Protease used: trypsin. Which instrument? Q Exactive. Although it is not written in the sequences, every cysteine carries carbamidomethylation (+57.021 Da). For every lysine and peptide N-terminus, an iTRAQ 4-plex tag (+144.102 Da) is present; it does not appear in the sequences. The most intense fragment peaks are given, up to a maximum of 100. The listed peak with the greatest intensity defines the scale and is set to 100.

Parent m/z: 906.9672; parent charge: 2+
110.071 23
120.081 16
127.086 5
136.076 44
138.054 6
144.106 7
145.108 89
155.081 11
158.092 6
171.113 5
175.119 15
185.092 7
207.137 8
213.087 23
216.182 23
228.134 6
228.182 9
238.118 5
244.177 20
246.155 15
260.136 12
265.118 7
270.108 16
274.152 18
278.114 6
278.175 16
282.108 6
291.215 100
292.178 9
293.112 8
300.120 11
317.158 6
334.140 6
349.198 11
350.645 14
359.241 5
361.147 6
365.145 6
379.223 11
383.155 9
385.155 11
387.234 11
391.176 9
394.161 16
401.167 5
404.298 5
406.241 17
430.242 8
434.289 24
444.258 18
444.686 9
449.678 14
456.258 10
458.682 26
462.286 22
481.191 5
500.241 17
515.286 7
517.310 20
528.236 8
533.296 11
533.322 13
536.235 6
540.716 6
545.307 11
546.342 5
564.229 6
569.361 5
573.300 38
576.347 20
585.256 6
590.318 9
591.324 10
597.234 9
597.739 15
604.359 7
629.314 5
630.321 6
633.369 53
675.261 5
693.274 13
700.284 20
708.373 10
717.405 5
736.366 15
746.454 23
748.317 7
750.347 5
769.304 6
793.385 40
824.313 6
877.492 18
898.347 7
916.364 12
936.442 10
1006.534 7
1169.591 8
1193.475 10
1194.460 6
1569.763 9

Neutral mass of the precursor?
(m/z − 1.00728) × 2 = 1811.920 Da.

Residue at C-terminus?
K, lysine.

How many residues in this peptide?
The peptide has 14 residues.

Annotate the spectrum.
136.076 = immonium Y | 145.108 = tag ion | 216.182 = a1 | 228.134 = int. IGG | 244.177 = b1 | 282.108 = int. PDS-18 | 291.215 = y1 | 300.120 = int. PDS | 394.161 = int. TYE | 401.167 = int. PDST | 406.241 = y2 | 430.242 = y7-18^2+ | 456.258 = b3 | 481.191 = int. STYE | 564.229 = int. PDSTY | 576.347 = y4 | 633.369 = y5 | 693.274 = int. PDSTYE | 746.454 = y6 | 877.492 = y7 | 936.442 = b7 | 1006.534 = y8 | 1169.591 = y9 | 1569.763 = y13

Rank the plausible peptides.
VPDSTYEMIGGLDK
Match probability: 0.99

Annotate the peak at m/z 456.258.
The peak at m/z 456.258 is assigned to b3, which represents the first 3 residues (VPD), charge 1+.

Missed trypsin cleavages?
The peptide contains none.

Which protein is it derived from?
26S proteasome regulatory subunit 8 (Psmc5, P62196), residues 143 to 156.

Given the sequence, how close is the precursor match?
The theoretical m/z is 906.9682, which gives an error of -1.1 ppm.